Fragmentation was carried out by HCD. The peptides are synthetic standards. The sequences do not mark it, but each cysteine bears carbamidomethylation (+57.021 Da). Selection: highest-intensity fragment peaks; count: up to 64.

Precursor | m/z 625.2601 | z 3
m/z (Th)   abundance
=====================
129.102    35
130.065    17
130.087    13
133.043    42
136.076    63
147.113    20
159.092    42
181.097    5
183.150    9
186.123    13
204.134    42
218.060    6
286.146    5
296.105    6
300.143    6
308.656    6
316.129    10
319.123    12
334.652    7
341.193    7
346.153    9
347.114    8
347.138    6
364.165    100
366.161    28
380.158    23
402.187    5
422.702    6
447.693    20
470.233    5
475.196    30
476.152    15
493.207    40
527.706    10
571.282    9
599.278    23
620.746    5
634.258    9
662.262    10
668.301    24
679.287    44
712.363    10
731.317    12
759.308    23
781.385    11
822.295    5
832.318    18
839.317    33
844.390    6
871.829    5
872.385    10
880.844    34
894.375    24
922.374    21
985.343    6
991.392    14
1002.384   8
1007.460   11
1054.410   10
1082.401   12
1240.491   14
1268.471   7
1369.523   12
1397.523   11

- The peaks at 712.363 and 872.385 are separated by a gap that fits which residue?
  The peaks are 160.022 apart, matching cysteine (C) with carbamidomethylation with residue mass 160.031.

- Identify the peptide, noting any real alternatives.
  LPSREECYCWECGK
Certainty: very high, 99%

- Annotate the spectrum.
  y3 364.165
immonium Y 136.076
y5 679.287
immonium W 159.092
immonium C(cam) 133.043
y2 204.134
y4 493.207
y1-H2O 129.102
y13^2 880.844
y6 839.317
y4-H2O 475.196
internal PSREEC 759.308
internal PSREE 599.278
y1 147.113
y12^2 832.318
y2-H2O 186.123
y1-NH3 130.087
internal CW-CO 319.123
b6 712.363
b7 872.385
y5-NH3 662.262
internal WE 316.129
a2 183.150
y3-H2O 346.153
y7 1002.384
internal CW 347.114
internal PSR 341.193
y3-NH3 347.138
internal CG 218.060
y6-NH3 822.295
internal PSRE 470.233

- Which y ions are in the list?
  y1, y2, y3, y4, y5, y6, y7, y12 and y13.